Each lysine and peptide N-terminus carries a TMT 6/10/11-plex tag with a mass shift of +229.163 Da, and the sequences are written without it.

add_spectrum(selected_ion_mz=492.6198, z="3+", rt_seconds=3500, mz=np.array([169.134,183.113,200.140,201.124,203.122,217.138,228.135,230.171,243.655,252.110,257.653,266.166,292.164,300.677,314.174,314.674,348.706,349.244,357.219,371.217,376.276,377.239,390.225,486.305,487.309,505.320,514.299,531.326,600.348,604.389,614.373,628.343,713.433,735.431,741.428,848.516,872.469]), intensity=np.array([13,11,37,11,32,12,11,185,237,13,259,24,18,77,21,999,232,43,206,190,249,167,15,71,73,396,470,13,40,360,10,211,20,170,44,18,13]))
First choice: FHNLMVEK (0.99)
Chemical formula: C62[13C]8H112N14[15N]2O16S; Precursor error: +0.3 ppm; Intensity explained: 81%; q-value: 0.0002; From protein: Phosphotransferase (Hex-A, Q9W330); Organism: Drosophila melanogaster; Stretches of unproven order: none
Peak annotations: NL-28 internal at 200.14 | NL internal at 228.14 | intact tag at 230.17 | HN internal at 252.11 | b2^2 at 257.65 | b3^2 at 314.67 | a1 at 349.24 | b4^2 at 371.22 | y1 at 376.28 | b1 at 377.24 | a2 at 486.31 | y2-18 at 487.31 | y2 at 505.32 | b2 at 514.30 | a3 at 600.35 | y3 at 604.39 | b3 at 628.34 | a4 at 713.43 | y4 at 735.43 | b4 at 741.43 | y5 at 848.52 | b5 at 872.47

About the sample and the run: Species sampled: Drosophila melanogaster. The digest was prepared with trypsin. Spectra were recorded on Orbitrap Fusion using HCD fragmentation.